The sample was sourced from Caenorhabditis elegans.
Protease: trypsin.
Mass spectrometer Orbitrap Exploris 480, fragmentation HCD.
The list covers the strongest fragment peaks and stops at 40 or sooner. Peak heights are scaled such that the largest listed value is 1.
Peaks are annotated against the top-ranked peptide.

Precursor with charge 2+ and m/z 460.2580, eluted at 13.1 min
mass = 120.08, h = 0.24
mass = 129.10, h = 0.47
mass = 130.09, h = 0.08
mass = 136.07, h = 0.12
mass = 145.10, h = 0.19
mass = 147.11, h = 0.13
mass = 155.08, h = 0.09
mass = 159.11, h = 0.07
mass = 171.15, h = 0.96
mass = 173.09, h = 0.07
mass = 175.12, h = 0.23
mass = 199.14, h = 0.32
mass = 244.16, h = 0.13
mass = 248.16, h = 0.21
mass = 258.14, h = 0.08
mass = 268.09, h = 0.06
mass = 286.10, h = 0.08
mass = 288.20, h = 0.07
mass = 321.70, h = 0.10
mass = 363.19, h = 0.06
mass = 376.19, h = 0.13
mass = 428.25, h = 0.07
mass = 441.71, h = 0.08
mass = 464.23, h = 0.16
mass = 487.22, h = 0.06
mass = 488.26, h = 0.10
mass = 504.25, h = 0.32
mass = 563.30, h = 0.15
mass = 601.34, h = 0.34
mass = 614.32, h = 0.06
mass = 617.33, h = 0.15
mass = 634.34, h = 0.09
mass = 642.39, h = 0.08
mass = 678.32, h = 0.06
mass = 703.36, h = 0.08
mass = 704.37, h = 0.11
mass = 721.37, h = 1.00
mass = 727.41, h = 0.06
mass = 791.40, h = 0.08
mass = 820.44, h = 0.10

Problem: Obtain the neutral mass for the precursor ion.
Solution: The calculation (m/z − 1.00728) × 2 returns 918.501 Da.

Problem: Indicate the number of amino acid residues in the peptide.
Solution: Peptide length = 9 residues.

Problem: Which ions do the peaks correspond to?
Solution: 147.11 is y1+; 248.16 is y2+; 363.19 is y3+; 464.23 is y4+; 563.30 is y5+; 634.34 is y6+; 721.37 is y7+; 820.44 is y8+; 199.14 is b2+; 129.10 is y1-H2O+; 130.09 is y1-NH3+; 703.36 is y7-H2O+; 171.15 is a2+; 258.14 is internal VSA

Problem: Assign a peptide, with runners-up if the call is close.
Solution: VVSAVTDTK
How sure: very high

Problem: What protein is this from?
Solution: TLDc domain-containing protein (CELE_Y39A3CL.4, A0A8S4QCF9), residues 173 to 181.

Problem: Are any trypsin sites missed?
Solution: Zero missed sites.

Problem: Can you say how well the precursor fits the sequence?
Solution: Theoretical m/z 460.2584; mass error -0.8 ppm.

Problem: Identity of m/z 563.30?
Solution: The annotation at m/z 563.30 is y5+, which stands for the last 5 residues (VTDTK), charge 1+.